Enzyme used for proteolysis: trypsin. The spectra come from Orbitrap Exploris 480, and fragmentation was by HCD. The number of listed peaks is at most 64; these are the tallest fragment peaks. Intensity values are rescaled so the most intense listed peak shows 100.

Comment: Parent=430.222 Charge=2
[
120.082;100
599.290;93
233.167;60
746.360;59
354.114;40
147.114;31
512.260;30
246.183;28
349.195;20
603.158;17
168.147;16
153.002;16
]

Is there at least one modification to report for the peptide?
No modification to report.

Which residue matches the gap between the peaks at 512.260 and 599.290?
A residue mass of 87.032, that of serine (S), matches the observed gap of 87.030.

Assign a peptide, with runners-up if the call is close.
1. LFSYCVK - confident, 99%

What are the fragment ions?
120.082 is immonium F | 599.290 is y5 | 233.167 is a2 | 746.360 is y6 | 354.114 is internal SYC | 147.114 is y1 | 512.260 is y4 | 246.183 is y2 | 349.195 is y3

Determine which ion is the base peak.
For m/z 120.082, the assignment is immonium F: the immonium ion of phenylalanine.

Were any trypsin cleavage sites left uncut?
No, none.

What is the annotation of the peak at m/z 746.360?
m/z: 746.360 | Ion: y6 | Description: the last 6 residues (FSYCVK), charge 1+

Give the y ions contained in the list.
y1, y2, y3, y4, y5 and y6.